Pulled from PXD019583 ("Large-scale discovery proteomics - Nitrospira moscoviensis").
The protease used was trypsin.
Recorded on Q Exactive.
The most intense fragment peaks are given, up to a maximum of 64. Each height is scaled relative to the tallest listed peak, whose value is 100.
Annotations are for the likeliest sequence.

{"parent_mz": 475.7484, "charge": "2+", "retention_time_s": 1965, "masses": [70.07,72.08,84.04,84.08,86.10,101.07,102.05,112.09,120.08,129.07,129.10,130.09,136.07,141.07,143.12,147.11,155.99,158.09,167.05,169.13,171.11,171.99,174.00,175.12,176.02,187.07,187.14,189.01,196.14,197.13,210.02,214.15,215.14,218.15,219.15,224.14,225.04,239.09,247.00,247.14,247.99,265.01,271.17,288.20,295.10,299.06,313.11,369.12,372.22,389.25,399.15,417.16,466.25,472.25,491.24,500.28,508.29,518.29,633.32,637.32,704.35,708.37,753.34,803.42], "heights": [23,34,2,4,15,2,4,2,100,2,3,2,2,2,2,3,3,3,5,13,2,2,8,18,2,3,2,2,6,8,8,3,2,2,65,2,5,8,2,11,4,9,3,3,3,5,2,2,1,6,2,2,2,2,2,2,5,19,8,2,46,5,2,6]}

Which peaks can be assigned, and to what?
y1 +R 175.12
y2 +L 288.20
y3 +T 389.25
y4 +E 518.29
y5 +D 633.32
y6 +A 704.35
y7 +V 803.42
b2 +FV 247.14
y1-NH3 158.09
y2-NH3 271.17
y3-NH3 372.22
y4-H2O 500.28
a2 219.15
internal-VA-CO 143.12
internal-VA 171.11
internal-AD 187.07
internal-TL-CO 187.14
internal-TL-H2O 197.13
internal-TL 215.14
internal-ADET 417.16
immonium V 72.08
immonium E-H2O 84.04
immonium L/I 86.10
immonium E 102.05
immonium R-NH3 112.09
immonium F 120.08

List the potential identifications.
1. FVADETLR, probability 99%

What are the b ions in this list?
b2.